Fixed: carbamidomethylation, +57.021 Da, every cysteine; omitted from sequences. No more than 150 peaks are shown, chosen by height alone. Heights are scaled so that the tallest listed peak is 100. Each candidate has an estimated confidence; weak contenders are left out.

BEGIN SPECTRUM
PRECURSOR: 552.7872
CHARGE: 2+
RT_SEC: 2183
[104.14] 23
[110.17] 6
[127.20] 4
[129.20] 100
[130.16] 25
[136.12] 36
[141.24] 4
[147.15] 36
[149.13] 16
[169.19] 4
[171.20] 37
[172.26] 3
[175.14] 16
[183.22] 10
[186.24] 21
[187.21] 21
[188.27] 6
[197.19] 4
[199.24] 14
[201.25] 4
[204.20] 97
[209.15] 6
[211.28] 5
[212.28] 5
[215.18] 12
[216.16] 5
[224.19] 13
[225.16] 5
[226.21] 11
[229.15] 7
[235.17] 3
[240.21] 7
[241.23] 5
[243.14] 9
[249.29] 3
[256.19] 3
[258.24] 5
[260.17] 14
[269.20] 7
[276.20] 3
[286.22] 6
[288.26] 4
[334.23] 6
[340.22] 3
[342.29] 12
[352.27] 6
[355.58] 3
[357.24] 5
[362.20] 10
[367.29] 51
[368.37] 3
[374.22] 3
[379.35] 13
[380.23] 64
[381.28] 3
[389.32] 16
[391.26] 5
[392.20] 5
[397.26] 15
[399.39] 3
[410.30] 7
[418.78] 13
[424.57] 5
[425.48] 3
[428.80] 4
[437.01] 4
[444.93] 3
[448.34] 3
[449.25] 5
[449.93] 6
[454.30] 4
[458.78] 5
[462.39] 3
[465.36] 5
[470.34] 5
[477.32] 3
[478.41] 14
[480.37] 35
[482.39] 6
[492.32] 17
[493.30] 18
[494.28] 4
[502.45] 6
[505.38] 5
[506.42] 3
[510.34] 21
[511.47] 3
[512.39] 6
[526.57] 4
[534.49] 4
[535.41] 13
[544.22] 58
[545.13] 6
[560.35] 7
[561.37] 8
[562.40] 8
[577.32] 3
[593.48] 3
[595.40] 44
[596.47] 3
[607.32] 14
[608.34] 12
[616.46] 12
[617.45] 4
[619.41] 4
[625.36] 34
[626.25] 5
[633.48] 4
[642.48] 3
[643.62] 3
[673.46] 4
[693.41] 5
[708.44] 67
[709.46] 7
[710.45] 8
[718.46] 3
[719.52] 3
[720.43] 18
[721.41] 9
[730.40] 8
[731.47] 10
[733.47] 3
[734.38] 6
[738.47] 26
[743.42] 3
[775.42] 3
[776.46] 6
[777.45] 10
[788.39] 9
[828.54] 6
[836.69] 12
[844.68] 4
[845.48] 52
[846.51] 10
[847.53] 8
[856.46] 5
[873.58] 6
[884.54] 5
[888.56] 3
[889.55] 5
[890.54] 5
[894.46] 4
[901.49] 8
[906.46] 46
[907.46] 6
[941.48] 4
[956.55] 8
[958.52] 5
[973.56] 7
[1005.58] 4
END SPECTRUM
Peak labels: 127.20 -> a2 | 129.20 -> y1-H2O | 136.12 -> imm(Y) | 147.15 -> y1 | 186.24 -> y2-H2O | 204.20 -> y2 | 269.20 -> b3 | 367.29 -> y3 | 368.37 -> y3 M+1 | 380.23 -> b4-NH3 | 381.28 -> b4-NH3 M+1 | 397.26 -> b4 | 418.78 -> y7++ | 480.37 -> y4 | 492.32 -> b5-H2O | 493.30 -> b5-NH3 | 494.28 -> b5-NH3 M+1 | 510.34 -> b5 | 511.47 -> b5 M+1 | 544.22 -> prec-H2O++ | 577.32 -> y5-H2O | 595.40 -> y5 | 596.47 -> y5 M+1 | 607.32 -> b6-H2O | 625.36 -> b6 | 626.25 -> b6 M+1 | 708.44 -> y6 | 709.46 -> y6 M+1 | 720.43 -> b7-H2O | 738.47 -> b7 | 836.69 -> y7 | 901.49 -> b8 | 941.48 -> b9-NH3 | 958.52 -> b9
Assignment: D(-h2o)GNKLDLYGK (probable)
Modifications: dehydration on D1 | Monoisotopic mass: 1103.5611 Da | Precursor error: -1.2 ppm | Share of listed intensity explained: 49% | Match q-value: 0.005 | Order not shown by the fragments: D1-N3

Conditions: The analysed material came from Salmonella phage SPN3US. The sample: material: cells; medium: M9CA medium with glucose. For digestion, trypsin was used. Acquisition instrument: Orbitrap Fusion Lumos. Fragment masses are of low resolution, good to about 0.5 m/z.